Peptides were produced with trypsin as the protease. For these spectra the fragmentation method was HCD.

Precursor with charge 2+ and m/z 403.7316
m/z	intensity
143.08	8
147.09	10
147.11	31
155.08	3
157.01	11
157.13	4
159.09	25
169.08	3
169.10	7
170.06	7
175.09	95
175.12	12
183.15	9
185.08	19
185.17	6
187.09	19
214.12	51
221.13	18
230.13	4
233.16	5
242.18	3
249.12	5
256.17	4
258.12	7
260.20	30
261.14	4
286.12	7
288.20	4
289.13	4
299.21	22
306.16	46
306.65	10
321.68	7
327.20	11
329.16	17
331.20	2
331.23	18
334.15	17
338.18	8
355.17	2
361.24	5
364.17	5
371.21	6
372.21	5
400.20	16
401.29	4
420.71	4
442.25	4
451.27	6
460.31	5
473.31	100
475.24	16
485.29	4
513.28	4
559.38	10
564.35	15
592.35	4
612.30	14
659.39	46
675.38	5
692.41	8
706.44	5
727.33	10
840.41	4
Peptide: FWAAAIK
Estimated confidence: good, 95%
Explained intensity: 48%
Bonds covered: 5 of 6
Protein's organism: Bdellovibrio bacteriovorus
What each peak is:
147.11	y1
260.20	y2
331.23	y3
473.31	y5
659.39	y6
334.15	b2
242.18	y2-H2O
321.68	y6-NH3 2+
306.16	a2
214.12	int. AAA
256.17	int. AAI
327.20	int. AAAI
329.16	int. WAA
400.20	int. WAAA
159.09	immonium W
Probably co-isolated: TFVVTLK, 2+, precursor 404.25. Ions: b2 249.12, y3 361.24, y4 460.31, y5 559.38, y6 706.44